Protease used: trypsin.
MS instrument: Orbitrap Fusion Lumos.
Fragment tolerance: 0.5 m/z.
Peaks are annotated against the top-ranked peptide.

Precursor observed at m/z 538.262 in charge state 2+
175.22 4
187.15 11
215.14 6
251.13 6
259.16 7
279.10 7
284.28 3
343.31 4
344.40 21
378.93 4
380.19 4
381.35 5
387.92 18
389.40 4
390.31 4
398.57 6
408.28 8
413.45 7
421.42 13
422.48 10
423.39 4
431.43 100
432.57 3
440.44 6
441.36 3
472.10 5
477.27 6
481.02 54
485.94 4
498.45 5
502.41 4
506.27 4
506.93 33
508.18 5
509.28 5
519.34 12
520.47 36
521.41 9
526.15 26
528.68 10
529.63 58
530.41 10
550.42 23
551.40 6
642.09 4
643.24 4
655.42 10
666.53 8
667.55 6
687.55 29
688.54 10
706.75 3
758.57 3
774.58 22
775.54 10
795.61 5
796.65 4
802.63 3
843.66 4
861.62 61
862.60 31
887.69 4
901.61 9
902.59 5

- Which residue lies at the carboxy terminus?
  It is arginine (R).

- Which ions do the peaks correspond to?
  175.22: y1 +R, 421.42: y3 +FV, 550.42: y4 +E, 687.55: y5 +H, 344.40: y5++, 774.58: y6 +S, 387.92: y6++, 861.62: y7 +S, 431.43: y7++, 481.02: y8++ +V, 389.40: b4, 655.42: b6 +HE, 802.63: b7 +F, 901.61: b8 +V, 843.66: y7-H2O, 284.28: b3-H2O, 187.15: a2, 529.63: prec-H2O++, 551.40: y4 M+1, 688.54: y5 M+1, 775.54: y6 M+1, 862.60: y7 M+1, 902.59: b8 M+1

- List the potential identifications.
  DVSSHEFVR (secure, 99%)

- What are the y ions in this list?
  y1, y3, y4, y5, y6, y7 and y8.